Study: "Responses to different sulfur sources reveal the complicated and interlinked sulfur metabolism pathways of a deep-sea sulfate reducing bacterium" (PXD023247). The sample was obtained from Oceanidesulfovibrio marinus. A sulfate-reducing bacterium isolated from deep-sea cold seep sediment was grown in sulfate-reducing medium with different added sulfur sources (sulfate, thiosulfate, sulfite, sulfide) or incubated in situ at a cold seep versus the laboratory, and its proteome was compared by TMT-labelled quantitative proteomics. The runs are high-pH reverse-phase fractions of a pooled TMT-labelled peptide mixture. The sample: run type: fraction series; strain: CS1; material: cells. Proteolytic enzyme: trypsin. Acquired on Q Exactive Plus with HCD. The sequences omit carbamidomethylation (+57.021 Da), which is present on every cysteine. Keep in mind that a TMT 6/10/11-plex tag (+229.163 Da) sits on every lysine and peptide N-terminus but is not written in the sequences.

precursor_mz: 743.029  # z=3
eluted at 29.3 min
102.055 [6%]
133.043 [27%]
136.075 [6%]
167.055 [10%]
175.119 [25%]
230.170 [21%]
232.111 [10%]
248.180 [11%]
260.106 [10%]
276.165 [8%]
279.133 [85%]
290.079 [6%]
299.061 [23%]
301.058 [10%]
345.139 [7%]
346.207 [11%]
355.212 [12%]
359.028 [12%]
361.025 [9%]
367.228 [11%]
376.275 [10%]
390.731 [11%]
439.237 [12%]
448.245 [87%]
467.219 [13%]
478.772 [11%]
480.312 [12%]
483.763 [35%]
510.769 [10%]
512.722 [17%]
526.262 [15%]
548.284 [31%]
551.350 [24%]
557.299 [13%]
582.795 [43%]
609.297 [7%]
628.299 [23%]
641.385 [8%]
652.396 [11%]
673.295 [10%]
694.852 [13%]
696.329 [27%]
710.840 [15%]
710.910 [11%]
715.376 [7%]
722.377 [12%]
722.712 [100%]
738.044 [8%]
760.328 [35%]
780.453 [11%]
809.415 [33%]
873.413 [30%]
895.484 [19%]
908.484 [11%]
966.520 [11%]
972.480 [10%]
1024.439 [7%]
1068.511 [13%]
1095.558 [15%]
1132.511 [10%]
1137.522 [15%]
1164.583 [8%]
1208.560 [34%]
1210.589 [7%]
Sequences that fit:
1) HLATGADAECVLSM(+15.99)SYTR, 99%
PTMs: oxidation on M14 | Elemental formula: C90[13C]4H152N25[15N]O32S2 | Explained intensity: 55% | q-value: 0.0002 | Taxon: Oceanidesulfovibrio marinus | Precursor neutral mass: 2226.065 Da | Order taken from the database: S15-Y16
Fragment ions:
E immonium	102.06
C(cam) immonium	133.04
Y immonium	136.08
y1	175.12
cleaved tag	230.17
internal CV-28	232.11
internal CV	260.11
y2	276.17
internal EC	290.08
internal TGAD	345.14
b5-18^2	346.21
b5^2	355.21
b1	367.23
b6^2	390.73
b7^2	448.25
b2	480.31
b8^2	483.76
y4	526.26
b9^2	548.28
b3	551.35
y5-64	609.30
b10^2	628.30
b4	652.40
y5	673.30
y6-64	696.33
y6	760.33
b6	780.45
y7-64	809.42
y7	873.41
b7	895.48
y8-64	908.48
b8	966.52
y8	972.48
y9-64	1068.51
b9	1095.56
y9	1132.51